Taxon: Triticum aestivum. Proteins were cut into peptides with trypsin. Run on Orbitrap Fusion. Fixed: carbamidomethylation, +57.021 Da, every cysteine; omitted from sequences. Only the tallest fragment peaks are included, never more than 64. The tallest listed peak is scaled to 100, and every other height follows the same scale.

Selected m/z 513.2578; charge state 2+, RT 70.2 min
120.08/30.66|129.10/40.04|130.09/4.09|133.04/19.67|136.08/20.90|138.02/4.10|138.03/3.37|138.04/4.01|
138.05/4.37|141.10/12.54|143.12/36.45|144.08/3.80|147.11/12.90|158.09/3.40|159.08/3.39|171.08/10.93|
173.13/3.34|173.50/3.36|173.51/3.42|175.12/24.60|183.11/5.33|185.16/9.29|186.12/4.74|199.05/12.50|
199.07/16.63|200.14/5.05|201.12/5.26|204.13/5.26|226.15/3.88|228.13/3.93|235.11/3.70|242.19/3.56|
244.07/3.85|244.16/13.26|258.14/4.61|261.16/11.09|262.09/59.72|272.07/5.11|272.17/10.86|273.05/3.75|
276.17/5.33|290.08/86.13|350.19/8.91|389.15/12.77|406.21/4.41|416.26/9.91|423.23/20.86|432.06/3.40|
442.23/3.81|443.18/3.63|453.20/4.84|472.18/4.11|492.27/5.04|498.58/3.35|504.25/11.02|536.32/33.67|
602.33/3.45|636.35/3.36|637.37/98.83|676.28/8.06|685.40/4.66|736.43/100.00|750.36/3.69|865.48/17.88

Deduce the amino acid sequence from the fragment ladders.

Given a precursor m/z of 513.2578 and a charge of 2+, the neutral mass equals 1024.501 Da.

The y-ion series, read from the C-terminus, with a start of 19.018 (water plus a proton):
y1 175.12: +156.10 = R
y2 276.17: +101.05 = T
y3 423.23: +147.06 = F
y4 536.32: +113.09 = L/I
y5 637.37: +101.05 = T
y6 736.43: +99.06 = V
y7 865.48: +129.05 = E
Gap between the last y ion and the whole peptide (MH+): 160.03 = C(+57.02)

b fragments, read from the N-terminus, starting with one proton (1.007):
b2 290.08: +289.07 = a gap that could be C(+57.02) + E
b3 389.15: +99.07 = V
b? 750.36: +361.21 = a gap, left open
Mass difference, last b ion to MH+ minus H2O: 257.14 = a gap that could be E + K, or R + T

CEVTLFTR, calculated mass 1024.501 Da, is the peptide that was matched. The mass differences alone cannot distinguish L from I.

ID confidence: 0.99
Assigned peaks: 175.12 (y1), 276.17 (y2), 423.23 (y3), 536.32 (y4), 637.37 (y5), 736.43 (y6), 865.48 (y7), 290.08 (b2), 389.15 (b3), 750.36 (b6), 158.09 (y1-NH3), 406.21 (y3-NH3), 272.07 (b2-H2O), 472.18 (b4-H2O), 133.04 (a1), 262.09 (a2), 504.25 (p-H2O²⁺), 173.13 (internal VT-CO), 183.11 (internal VT-H2O), 201.12 (internal VT), 120.08 (Imm-F)